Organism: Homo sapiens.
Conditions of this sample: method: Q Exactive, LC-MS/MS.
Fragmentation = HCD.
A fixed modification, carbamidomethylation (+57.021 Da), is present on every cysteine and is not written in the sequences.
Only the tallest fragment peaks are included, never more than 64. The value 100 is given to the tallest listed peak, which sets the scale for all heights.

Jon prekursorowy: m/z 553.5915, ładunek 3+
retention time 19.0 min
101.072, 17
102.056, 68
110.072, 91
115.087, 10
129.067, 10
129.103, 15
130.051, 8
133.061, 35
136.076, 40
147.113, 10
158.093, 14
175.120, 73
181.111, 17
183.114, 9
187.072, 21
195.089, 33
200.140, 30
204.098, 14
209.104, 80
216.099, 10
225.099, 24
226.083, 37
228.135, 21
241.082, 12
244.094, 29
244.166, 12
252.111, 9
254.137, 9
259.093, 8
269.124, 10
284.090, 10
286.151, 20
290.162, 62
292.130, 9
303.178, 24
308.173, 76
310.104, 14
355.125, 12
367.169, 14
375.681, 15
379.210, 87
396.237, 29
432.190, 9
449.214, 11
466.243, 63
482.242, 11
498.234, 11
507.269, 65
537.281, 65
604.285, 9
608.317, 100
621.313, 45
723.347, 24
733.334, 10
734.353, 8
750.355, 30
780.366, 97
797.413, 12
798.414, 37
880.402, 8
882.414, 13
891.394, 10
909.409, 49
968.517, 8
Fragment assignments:
ion	m/z
y1	175.12
y2	303.18
y3	466.24
y4	537.28
y5	608.32
y6	723.35
y7	780.37
y8	909.41
b2	209.10
b3	308.17
b4	379.21
b5	507.27
b5 2+	254.14
b6	621.31
b7	750.36
b7 2+	375.68
y1-NH3	158.09
y2-NH3	286.15
y3-NH3	449.21
y8-H2O	891.39
b3-H2O	290.16
b6-NH3	604.29
b7-NH3	733.33
b7-NH3 2+	367.17
a2	181.11
int. EG	187.07
int. NE-CO	216.10
int. NE-H2O	226.08
int. EE-H2O	241.08
int. NE	244.09
int. EE	259.09
int. YQ	292.13
imm(Q)	101.07
imm(E)	102.06
imm(H)	110.07
imm(Y)	136.08
Best candidate: HAVAQNEEGDAAYQR, probability 0.99
Elemental formula: C68H103N23O26; Share of listed intensity explained: 76%; Backbone bonds with an ion: 13 of 14; Protein: Enoyl-CoA hydratase domain-containing protein 2, mitochondrial (ECHDC2, Q86YB7); Residues: 209-223; Protein's organism: Homo sapiens; Neutral mass: 1657.753 Da; Residues whose order the peaks leave open: H1-A2